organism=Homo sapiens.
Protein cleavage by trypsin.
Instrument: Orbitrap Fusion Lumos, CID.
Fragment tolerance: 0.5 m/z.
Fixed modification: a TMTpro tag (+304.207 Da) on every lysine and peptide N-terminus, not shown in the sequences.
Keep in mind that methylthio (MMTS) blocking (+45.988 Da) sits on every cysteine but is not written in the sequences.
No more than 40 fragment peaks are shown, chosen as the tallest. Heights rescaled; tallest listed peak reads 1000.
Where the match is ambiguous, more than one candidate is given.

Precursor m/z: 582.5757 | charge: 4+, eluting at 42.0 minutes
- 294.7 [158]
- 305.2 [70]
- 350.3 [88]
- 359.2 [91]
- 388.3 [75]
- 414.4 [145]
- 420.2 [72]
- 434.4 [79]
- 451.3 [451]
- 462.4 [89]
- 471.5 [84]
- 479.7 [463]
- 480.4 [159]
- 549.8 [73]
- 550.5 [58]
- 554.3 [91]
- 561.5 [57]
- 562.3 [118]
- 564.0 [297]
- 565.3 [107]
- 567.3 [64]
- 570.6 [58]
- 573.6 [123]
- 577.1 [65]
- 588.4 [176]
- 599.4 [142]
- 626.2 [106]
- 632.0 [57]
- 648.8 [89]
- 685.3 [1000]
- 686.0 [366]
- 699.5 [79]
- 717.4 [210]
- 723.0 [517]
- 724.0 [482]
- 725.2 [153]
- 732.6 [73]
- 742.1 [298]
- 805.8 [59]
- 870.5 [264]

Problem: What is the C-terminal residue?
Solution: Lysine (K).

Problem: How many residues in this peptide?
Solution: 11 amino acid residues.

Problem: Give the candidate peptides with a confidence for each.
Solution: {"EQMEKDIQEHK": "secure"}

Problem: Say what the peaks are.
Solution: 451.3 -> y1 | 588.4 -> y2 | 294.7 -> y2^2 | 717.4 -> y3 | 359.2 -> y3^2 | 479.7 -> y5^2 | 562.3 -> b2 | 685.3 -> b6^2 | 742.1 -> b7^2 | 805.8 -> b8^2 | 870.5 -> b9^2 | 699.5 -> y3-H2O

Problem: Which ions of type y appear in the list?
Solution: y1, y2, y3 and y5.

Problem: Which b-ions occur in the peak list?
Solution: b2, b6, b7, b8 and b9.

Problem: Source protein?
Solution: Disks large homolog 2 (DLG2, Q15700), residues 733 to 743 (other genes whose proteins hold it: 1).